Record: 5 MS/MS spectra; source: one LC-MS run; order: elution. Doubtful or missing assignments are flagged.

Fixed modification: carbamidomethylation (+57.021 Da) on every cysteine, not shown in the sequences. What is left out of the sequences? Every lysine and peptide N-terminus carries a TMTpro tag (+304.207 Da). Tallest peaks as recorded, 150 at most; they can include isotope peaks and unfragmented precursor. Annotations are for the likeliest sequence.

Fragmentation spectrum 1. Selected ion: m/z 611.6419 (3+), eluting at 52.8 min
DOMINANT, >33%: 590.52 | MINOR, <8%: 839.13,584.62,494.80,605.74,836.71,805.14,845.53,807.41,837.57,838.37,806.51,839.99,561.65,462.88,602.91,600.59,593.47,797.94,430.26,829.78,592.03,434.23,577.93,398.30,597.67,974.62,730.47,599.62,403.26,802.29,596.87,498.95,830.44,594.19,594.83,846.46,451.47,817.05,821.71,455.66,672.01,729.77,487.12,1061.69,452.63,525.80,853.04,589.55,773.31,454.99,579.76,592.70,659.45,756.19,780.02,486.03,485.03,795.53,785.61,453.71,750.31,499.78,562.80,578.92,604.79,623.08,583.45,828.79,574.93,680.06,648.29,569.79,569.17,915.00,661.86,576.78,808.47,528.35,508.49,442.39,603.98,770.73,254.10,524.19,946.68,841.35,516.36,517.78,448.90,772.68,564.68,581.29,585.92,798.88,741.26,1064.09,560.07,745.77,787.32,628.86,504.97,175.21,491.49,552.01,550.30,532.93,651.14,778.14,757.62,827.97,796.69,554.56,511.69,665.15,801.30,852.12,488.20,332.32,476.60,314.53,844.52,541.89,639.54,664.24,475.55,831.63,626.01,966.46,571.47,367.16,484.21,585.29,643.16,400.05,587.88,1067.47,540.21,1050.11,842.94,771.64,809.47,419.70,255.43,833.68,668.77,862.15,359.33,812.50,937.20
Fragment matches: 494.80 (y9++) | 845.53 (b6) | 605.74 (prec-H2O+++) | 846.46 (b6 13C)
Peptide: GILAADESVGTM[Oxidation]GNR plus a sodium ion in place of a proton (+21.982 Da), site not determined (0.40)

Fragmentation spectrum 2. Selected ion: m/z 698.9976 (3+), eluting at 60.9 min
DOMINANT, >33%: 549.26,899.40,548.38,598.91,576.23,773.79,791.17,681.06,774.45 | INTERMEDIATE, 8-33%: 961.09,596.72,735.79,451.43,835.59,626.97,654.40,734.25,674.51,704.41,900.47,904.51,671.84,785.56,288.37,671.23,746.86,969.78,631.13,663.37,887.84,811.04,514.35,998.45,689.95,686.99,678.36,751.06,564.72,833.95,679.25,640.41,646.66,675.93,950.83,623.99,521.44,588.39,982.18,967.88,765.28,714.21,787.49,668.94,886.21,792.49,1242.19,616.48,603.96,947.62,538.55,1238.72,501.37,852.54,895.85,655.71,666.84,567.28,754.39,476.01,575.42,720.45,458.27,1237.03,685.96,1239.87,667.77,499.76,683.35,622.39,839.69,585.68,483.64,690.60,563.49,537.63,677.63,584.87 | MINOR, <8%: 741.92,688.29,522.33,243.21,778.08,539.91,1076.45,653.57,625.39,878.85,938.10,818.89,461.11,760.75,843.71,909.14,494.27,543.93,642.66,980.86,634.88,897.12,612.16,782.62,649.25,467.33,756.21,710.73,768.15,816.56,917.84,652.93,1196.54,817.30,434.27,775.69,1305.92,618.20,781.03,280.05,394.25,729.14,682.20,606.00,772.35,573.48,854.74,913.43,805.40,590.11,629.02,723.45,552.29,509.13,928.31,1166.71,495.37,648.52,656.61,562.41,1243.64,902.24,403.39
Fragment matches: 288.37 (y2 +LR) | 514.35 (y4 +ED[Dehydrated]) | 785.56 (y7 +DGV) | 899.40 (y8 +N) | 998.45 (y9 +V) | 499.76 (y9++) | 573.48 (y10++ +M[Oxidation]) | 631.13 (y11++ +D) | 434.27 (b1 +E) | 576.23 (b3 +AA) | 704.41 (b4 +Q) | 835.59 (b5 +M) | 1196.54 (b8 +DM[Oxidation]V) | 598.91 (b8++) | 791.17 (b12++) | 904.51 (b14++ +ED[Dehydrated]) | 961.09 (b15++ +L) | 548.38 (a3) | 900.47 (y8 13C)
Peptide: EAAQMDM[Oxidation]VNDGVED[Dehydrated]LR (0.50) / EAAQMDM[Oxidation]VNDGVE[Dehydrated]DLR (0.30) / EAAQMDM[Oxidation]VND[Dehydrated]GVEDLR (0.10)

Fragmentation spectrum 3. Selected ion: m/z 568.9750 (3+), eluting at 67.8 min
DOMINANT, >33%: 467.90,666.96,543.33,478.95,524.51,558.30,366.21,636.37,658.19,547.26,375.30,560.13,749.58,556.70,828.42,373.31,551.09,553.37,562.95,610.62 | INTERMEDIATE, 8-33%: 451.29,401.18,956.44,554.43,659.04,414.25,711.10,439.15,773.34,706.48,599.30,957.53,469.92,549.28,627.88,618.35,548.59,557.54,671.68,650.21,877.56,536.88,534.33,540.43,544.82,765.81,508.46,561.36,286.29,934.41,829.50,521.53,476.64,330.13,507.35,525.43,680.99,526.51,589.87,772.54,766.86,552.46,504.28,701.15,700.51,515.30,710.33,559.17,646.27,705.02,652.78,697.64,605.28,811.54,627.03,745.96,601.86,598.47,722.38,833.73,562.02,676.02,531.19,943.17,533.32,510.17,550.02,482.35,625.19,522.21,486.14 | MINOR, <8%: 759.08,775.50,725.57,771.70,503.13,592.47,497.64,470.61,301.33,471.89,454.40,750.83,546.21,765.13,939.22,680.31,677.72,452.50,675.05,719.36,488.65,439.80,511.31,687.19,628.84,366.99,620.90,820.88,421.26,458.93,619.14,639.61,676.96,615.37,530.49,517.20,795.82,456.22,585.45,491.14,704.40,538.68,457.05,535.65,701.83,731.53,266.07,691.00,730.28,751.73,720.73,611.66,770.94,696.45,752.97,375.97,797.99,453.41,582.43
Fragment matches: no ion series assigned
Peptide: no reliable match

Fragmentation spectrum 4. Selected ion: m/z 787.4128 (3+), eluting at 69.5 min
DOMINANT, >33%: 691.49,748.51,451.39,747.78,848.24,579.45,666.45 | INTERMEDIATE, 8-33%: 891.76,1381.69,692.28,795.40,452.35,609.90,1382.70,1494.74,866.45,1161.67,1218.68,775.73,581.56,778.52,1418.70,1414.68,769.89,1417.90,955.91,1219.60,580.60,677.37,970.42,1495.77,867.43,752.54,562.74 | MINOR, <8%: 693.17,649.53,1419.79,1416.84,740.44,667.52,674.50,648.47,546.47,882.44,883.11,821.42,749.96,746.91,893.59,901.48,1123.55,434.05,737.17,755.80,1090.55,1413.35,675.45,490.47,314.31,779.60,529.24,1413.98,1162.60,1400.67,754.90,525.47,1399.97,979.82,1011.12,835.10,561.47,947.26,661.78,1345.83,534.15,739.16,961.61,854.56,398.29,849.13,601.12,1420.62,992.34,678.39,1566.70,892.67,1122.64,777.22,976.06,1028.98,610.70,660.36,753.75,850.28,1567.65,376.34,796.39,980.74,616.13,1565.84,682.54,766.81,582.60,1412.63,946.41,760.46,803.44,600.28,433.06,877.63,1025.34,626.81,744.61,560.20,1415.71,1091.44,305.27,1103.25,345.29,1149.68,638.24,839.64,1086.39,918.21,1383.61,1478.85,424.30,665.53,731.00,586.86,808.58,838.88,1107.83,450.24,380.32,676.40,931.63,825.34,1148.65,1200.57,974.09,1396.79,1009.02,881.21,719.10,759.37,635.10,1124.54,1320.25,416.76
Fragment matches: 451.39 (y1 +K) | 579.45 (y2 +Q) | 666.45 (y3 +S) | 795.40 (y4 +E) | 866.45 (y5 +A) | 376.34 (b1 +A) | 546.47 (b3 +GL) | 803.44 (b5 +EQ) | 1090.55 (b8 +GS[Formyl]D) | 1161.67 (b9 +A) | 581.56 (b9++) | 1218.68 (b10 +G) | 609.90 (b10++) | 1381.69 (b11 +Y) | 691.49 (b11++) | 1494.74 (b12 +L) | 747.78 (b12++) | 1565.84 (b13 +A) | 848.24 (b14++ +E) | 891.76 (b15++ +S) | 648.47 (y3-H2O) | 778.52 (y4-NH3) | 961.61 (y6-H2O) | 452.35 (y1 13C) | 580.60 (y2 13C) | 667.52 (y3 13C) | 796.39 (y4 13C) | 867.43 (y5 13C) | 1091.44 (b8 13C) | 1162.60 (b9 13C) | 1219.60 (b10 13C) | 1382.70 (b11 13C) | 1495.77 (b12 13C) | 1566.70 (b13 13C)
Peptide: AGLEQGS[Formyl]DAGYLAESQK (0.80)

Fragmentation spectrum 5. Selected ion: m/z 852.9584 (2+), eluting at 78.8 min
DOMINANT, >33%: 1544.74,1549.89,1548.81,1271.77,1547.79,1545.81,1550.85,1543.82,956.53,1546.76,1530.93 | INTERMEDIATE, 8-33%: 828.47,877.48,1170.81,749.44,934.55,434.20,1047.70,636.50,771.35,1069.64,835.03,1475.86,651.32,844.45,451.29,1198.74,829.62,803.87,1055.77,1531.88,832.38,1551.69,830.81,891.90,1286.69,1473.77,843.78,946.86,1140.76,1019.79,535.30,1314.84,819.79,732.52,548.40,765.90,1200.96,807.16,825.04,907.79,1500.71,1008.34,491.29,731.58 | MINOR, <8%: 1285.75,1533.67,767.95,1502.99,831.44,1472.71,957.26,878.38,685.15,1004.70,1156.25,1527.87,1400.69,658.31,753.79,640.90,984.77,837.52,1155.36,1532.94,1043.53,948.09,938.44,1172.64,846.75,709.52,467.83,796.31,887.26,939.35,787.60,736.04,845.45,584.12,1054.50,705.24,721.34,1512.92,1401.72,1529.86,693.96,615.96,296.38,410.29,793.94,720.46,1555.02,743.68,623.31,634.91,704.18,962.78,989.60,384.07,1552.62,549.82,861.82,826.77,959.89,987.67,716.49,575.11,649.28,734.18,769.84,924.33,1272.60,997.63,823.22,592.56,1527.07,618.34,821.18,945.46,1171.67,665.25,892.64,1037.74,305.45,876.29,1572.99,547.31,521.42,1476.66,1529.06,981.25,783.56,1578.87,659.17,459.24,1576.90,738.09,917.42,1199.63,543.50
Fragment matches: 658.31 (y6) | 771.35 (y7 +L) | 828.47 (y8 +G) | 956.53 (y9 +Q) | 1069.64 (y10 +I) | 1170.81 (y11 +T) | 1271.77 (y12 +T) | 434.20 (b1 +E) | 535.30 (b2 +T) | 636.50 (b3 +T) | 749.44 (b4 +I) | 877.48 (b5 +Q) | 934.55 (b6 +G) | 1047.70 (b7 +L) | 1314.84 (b10 +D[Dehydrated]GL) | 1530.93 (b12 +SE) | 938.44 (y9-H2O) | 618.34 (b3-H2O) | 731.58 (b4-H2O) | 1512.92 (b12-H2O) | 659.17 (y6 13C) | 829.62 (y8 13C) | 878.38 (b5 13C) | 1171.67 (y11 13C) | 1272.60 (y12 13C) | 1531.88 (b12 13C)
Peptide: ETTIQGLD[Dehydrated]GLSER (0.65) / ETTIQGLDGLS[Dehydrated]ER (0.15) / ETTIQGLDGLSE[Dehydrated]R (0.05)

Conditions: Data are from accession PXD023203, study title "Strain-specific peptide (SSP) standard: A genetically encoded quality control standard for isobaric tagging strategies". The sample material stems from Mus musculus. A TMTpro 16-plex reference sample built from liver proteomes of eight genetically divergent mouse strains serves as a standard to measure reporter-ion interference, using peptides carrying strain-specific missense variants. The same mixed standard was injected in triplicate with three acquisition methods (high-resolution MS2, SPS-MS3, real-time-search MS3), each with and without FAIMS ion mobility. Mouse liver proteins digested with trypsin, peptides labelled with TMTpro 16-plex, pooled 1:1 across channels, C18 SPE; Orbitrap Eclipse LC-MS with hrMS2, SPS-MS3 or RTS-MS3 acquisition, with or without FAIMS. Conditions of this sample: material: liver; mixed channels: liver from 8 mouse strains (129S1/SvImJ, A/J, C57BL/6J, CAST/EiJ, NOD/ShiLtJ, NZO/HlLtJ, PWK/PhJ, WSB/EiJ). Enzyme used for proteolysis: trypsin. MS2 spectra: CID, acquired on Orbitrap Eclipse. The fragment scans are low resolution (about ±0.5 m/z).